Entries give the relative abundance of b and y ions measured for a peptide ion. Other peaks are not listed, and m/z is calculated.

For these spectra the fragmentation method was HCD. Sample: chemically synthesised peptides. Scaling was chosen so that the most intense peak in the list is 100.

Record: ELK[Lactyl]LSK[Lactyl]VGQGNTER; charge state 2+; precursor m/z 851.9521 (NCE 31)
175.119[19] (y1), 243.134[6] (b2), 304.162[4] (y2), 405.209[9] (y3), 443.250[54] (b3), 519.252[4] (y4), 530.773[1] (y9^2+), 556.334[9] (b4)
576.274[24] (y5), 643.366[5] (b5), 704.332[10] (y6), 730.889[8] (y12^2+), 761.354[100] (y7), 860.422[53] (y8), 942.551[3] (b7), 1060.538[22] (y9)
1147.570[81] (y10), 1184.652[1] (b10), 1260.654[42] (y11), 1460.770[5] (y12), 1573.854[1] (y13)

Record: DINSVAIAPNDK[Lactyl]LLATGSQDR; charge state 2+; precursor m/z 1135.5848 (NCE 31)
175.119[69] (y1), 229.118[26] (b2), 290.146[2] (y2), 343.161[30] (b3), 418.204[4] (y3), 430.193[26] (b4), 505.237[10] (y4), 529.262[24] (b5)
562.258[25] (y5), 600.299[90] (b6), 638.331[1] (y11^2+), 663.306[22] (y6), 712.375[1] (b13^2+), 713.383[14] (b7), 734.343[24] (y7), 743.878[16] (y13^2+)
779.397[8] (y14^2+), 784.420[8] (b8), 847.427[9] (y8), 920.992[3] (y17^2+), 995.516[2] (b10), 1021.529[1] (y19^2+), 1160.627[3] (y10), 1275.654[1] (y11)
1389.697[6] (y12), 1486.750[100] (y13), 1557.787[55] (y14), 1670.871[22] (y15), 1741.908[22] (y16)

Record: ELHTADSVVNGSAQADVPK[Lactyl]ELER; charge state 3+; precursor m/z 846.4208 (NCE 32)
175.119[24] (y1), 243.134[2] (b2), 304.162[10] (y2), 380.193[12] (b3), 417.246[2] (y3), 422.232[36] (y6^2+), 471.766[5] (y7^2+), 476.740[1] (b9^2+)
481.241[10] (b4), 529.280[1] (y8^2+), 533.762[5] (b10^2+), 546.288[12] (y4), 552.278[6] (b5), 562.273[14] (b11^2+), 605.789[1] (b12^2+), 664.346[5] (y11^2+)
667.305[8] (b6), 746.404[8] (y5), 754.337[13] (b7), 798.368[1] (b16^2+), 843.457[100] (y6), 847.903[3] (b17^2+), 853.405[12] (b8), 942.525[19] (y7)
952.473[26] (b9), 996.487[1] (b19^2+), 1057.552[40] (y8), 1066.516[1] (b10), 1117.550[2] (b21^2+), 1123.538[2] (b11), 1128.589[33] (y9), 1204.606[1] (y22^2+)
1210.570[6] (b12), 1256.648[12] (y10), 1281.607[12] (b13), 1327.685[5] (y11), 1409.666[1] (b14), 1471.739[3] (y13), 1480.703[1] (b15), 1585.782[1] (y14)
1595.730[1] (b16)

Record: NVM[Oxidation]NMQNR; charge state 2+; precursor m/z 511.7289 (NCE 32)
175.119[29] (y1), 214.119[36] (b2), 289.162[22] (y2), 331.656[1] (y5^2+), 361.154[12] (b3), 405.173[13] (y6^2+), 417.220[26] (y3), 454.707[18] (y7^2+)
475.197[4] (b4), 548.261[28] (y4), 662.304[98] (y5), 809.339[100] (y6), 908.408[3] (y7)

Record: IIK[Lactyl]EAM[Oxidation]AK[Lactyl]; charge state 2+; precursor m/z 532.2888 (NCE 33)
219.134[77] (y1), 227.175[65] (b2), 290.171[100] (y2), 387.707[13] (b6^2+), 419.205[29] (y6^2+), 423.225[19] (b7^2+), 475.747[24] (y7^2+), 637.286[8] (y5)
774.407[17] (b6), 837.402[35] (y6), 845.444[13] (b7), 950.486[14] (y7)

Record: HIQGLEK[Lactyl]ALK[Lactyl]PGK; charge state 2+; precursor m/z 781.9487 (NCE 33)
147.113[31] (y1), 204.134[23] (y2), 251.150[35] (b2), 301.187[100] (y3), 501.303[11] (y4), 549.314[11] (b5), 878.473[10] (b7), 949.510[19] (b8)
1062.594[36] (b9), 1262.710[24] (b10), 1312.747[17] (y11)

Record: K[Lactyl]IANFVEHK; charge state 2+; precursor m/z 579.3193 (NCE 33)
147.113[12] (y1), 284.172[33] (y2), 314.207[21] (b2), 385.245[10] (b3), 387.201[1] (y6^2+), 413.214[16] (y3), 479.261[3] (y8^2+), 499.287[1] (b4)
512.283[7] (y4), 646.356[3] (b5), 659.351[7] (y5), 773.394[15] (y6), 844.431[100] (y7), 957.515[17] (y8)

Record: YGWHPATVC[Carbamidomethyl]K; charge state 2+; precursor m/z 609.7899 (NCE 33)
147.113[11] (y1), 221.092[4] (b2), 307.143[43] (y2), 338.178[4] (y6^2+), 406.212[9] (y3), 406.708[17] (y7^2+), 407.171[5] (b3), 499.747[3] (y8^2+)
507.260[9] (y4), 528.258[8] (y9^2+), 544.230[22] (b4), 578.297[8] (y5), 641.283[2] (b5), 675.349[100] (y6), 712.320[2] (b6), 812.408[15] (y7)
813.368[8] (b7), 912.436[9] (b8), 998.488[2] (y8), 1055.509[3] (y9), 1072.467[4] (b9)

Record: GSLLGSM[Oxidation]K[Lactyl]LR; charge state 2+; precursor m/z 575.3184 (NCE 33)
145.061[2] (b2), 175.119[14] (y1), 258.145[72] (b3), 288.203[6] (y2), 371.229[5] (b4), 390.208[18] (y6^2+), 428.250[4] (b5), 779.408[100] (y6)
892.492[9] (y7)

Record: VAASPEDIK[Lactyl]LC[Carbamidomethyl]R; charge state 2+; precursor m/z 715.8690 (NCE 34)
171.113[100] (b2), 175.119[44] (y1), 242.150[50] (b3), 329.182[26] (b4)

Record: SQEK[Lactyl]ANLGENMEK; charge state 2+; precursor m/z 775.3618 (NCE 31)
147.113[48] (y1), 216.098[100] (b2), 276.155[28] (y2), 345.140[62] (b3), 407.196[11] (y3), 422.214[2] (b7^2+), 450.725[3] (b8^2+), 503.237[5] (y9^2+)
521.239[33] (y4), 545.257[8] (b4), 603.295[5] (y10^2+), 616.294[16] (b5), 650.281[8] (y5), 702.309[5] (b12^2+), 707.303[71] (y6), 820.387[47] (y7)
843.421[1] (b7), 934.430[62] (y8), 1005.467[66] (y9), 1205.583[26] (y10), 1334.626[31] (y11)

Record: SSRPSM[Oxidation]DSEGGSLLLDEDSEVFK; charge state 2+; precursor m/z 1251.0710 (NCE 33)
147.113[33] (y1), 294.181[100] (y2), 331.172[28] (b3), 393.250[44] (y3), 609.324[51] (y5), 654.280[15] (b13^2+), 710.822[13] (b14^2+), 724.351[13] (y6)
777.320[19] (b7), 853.394[39] (y7), 968.421[33] (y8), 993.394[15] (b9), 1081.505[17] (y9), 1307.553[20] (b13), 1420.637[25] (b14), 1508.748[14] (y14)
1533.721[33] (b15), 1648.748[26] (b16), 1892.818[11] (b18)